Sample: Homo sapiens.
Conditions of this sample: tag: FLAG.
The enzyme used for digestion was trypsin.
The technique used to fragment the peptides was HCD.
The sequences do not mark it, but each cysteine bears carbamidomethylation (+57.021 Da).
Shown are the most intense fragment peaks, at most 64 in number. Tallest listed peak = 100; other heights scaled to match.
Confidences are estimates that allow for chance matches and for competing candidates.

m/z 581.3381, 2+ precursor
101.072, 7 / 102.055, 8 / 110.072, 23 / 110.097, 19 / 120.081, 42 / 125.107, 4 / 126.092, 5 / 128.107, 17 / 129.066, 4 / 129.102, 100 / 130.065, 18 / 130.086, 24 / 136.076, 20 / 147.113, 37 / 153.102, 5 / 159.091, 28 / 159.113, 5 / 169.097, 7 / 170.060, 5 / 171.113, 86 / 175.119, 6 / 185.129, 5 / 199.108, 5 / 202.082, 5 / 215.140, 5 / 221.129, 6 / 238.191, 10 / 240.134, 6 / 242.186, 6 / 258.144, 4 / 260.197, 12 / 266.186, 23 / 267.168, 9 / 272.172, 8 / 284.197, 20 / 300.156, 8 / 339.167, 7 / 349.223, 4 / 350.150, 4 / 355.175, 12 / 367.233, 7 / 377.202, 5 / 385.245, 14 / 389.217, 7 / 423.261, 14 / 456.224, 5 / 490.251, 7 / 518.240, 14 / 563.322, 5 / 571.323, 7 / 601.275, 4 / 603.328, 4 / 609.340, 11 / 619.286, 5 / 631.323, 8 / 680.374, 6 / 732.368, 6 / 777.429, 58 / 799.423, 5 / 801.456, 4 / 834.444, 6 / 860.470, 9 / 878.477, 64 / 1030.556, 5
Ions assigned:
128.107 a1
129.102 y1-18
130.086 y1-17
136.076 imm Y
147.113 y1
159.091 imm W
169.097 internal-PA
171.113 internal-TP-28
199.108 internal-TP
242.186 y2-18
260.197 y2
266.186 b2-18
267.168 b2-17
284.197 b2
350.150 internal-WY
355.175 internal-PAW
367.233 b3-18
385.245 b3
389.217 y6^2
423.261 y3
456.224 internal-TPAW
518.240 internal-PAWY
609.340 y4
631.323 internal-PAWYL
680.374 y5
777.429 y6
860.470 y7-18
878.477 y7
First choice: [Acetyl]-LKTPAWYLK
Probability: 99%
Competing matches: n/a
Mods: acetylation on the N-terminus
Calculated monoisotopic mass: 1160.6594 Da
Precursor mass error: +1.9 ppm
Precursor neutral mass: 1160.662 Da
Residues whose order the peaks leave open: L1-K2